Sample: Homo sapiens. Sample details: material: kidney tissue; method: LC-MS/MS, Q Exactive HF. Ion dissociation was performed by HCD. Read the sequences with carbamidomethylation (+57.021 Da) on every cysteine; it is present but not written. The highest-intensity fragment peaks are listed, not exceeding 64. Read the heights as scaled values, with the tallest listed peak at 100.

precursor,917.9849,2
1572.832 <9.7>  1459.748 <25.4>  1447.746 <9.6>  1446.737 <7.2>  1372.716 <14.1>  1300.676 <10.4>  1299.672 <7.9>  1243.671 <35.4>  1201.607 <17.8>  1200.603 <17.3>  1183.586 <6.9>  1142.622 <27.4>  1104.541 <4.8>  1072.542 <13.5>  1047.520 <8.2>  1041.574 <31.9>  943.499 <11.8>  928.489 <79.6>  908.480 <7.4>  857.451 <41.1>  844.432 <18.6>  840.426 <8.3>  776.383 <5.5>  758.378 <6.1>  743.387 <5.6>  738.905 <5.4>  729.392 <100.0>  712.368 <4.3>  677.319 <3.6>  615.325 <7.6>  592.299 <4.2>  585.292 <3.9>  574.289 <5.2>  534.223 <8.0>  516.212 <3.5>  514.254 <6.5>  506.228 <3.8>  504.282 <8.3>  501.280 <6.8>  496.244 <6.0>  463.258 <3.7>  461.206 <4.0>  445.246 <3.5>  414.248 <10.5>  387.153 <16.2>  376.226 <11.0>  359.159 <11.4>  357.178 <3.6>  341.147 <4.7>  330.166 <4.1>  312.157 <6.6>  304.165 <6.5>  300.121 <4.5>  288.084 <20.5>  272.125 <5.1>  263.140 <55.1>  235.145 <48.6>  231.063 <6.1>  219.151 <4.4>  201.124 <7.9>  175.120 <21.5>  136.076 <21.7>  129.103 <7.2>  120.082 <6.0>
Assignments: Y immonium (136.08), y1 (175.12), internal LS (201.12), a2 (235.15), b2 (263.14), y2 (304.17), internal LSE-H2O (312.16), internal LSE (330.17), b3 (376.23), b4-H2O (445.25), b4 (463.26), y4 (504.28), b5-H2O (574.29), b5 (592.30), y6-NH3 (712.37), y6 (729.39), b7-H2O (776.38), y7-NH3 (840.43), y7 (857.45), y8 (928.49), y9 (1041.57), y10 (1142.62), y11 (1243.67), y12 (1372.72), y13 (1459.75), y14 (1572.83)
What it could be:
1. YVLSETTLAQPQSLER, probability 99%
Theoretical neutral mass: 1833.9472 Da
Explained intensity: 65%
Bond coverage: 12 of 15
Protein match: UBX domain-containing protein 6 (UBXN6, Q9BZV1)
Residues: 240-255